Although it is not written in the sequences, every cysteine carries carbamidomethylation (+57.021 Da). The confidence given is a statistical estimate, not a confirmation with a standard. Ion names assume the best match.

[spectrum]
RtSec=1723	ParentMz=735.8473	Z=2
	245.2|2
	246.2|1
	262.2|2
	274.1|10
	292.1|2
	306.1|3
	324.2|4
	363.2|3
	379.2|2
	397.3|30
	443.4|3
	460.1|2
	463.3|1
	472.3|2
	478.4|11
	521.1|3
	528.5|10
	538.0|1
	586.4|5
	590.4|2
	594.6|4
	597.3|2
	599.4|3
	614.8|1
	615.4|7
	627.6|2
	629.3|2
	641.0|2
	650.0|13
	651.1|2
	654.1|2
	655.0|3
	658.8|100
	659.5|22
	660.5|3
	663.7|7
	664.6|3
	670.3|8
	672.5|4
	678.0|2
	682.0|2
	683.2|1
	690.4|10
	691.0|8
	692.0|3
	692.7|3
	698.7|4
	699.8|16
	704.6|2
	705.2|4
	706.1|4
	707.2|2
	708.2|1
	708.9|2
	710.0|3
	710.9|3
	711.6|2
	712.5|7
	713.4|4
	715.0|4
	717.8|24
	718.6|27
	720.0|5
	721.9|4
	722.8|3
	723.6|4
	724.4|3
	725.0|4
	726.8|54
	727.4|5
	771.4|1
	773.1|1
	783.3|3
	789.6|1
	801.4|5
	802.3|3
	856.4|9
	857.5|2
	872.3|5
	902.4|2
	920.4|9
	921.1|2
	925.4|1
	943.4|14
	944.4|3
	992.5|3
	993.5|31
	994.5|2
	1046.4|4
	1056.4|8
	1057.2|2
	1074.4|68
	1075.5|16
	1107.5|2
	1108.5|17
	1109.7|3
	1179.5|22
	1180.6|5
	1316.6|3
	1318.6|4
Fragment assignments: 397.3: y3; 528.5: y4; 599.4: y5; 670.3: y6; 856.4: y8; 993.5: y9; 1108.5: y10; 1179.5: y11; 590.4: y11^2; 1316.6: y12; 658.8: y12^2; 292.1: b3; 363.2: b4; 478.4: b5; 801.4: b8; 872.3: b9; 943.4: b10; 1074.4: b11; 1318.6: b13; 379.2: y3-H2O; 650.0: y12-H2O^2; 274.1: b3-H2O; 460.1: b5-H2O; 783.3: b8-H2O; 925.4: b10-H2O; 1056.4: b11-H2O; 726.8: precursor-H2O^2; 802.3: b8 M+1; 857.5: y8 M+1; 944.4: b10 M+1; 994.5: y9 M+1; 1075.5: b11 M+1; 1109.7: y10 M+1; 1180.6: y11 M+1
Best match: GPHADHGEAAMPFK[Label:13C(6)] [0.99]
Formula: C58[13C]6H93N19O19S
Calculated monoisotopic mass: 1469.6817 Da
Error: -1.1 ppm
Bond coverage: 10 of 13
Species: Mus musculus
Observed mass: 1469.680 Da
Residues whose order the peaks leave open: G1-P2, G7-E8, P12-F13

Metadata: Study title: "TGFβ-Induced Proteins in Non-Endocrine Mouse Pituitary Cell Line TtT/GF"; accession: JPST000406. The biological source of the sample is Mus musculus. Cleavage enzyme: trypsin. Run on LTQ Orbitrap. The fragment scans are low resolution (about ±0.5 m/z).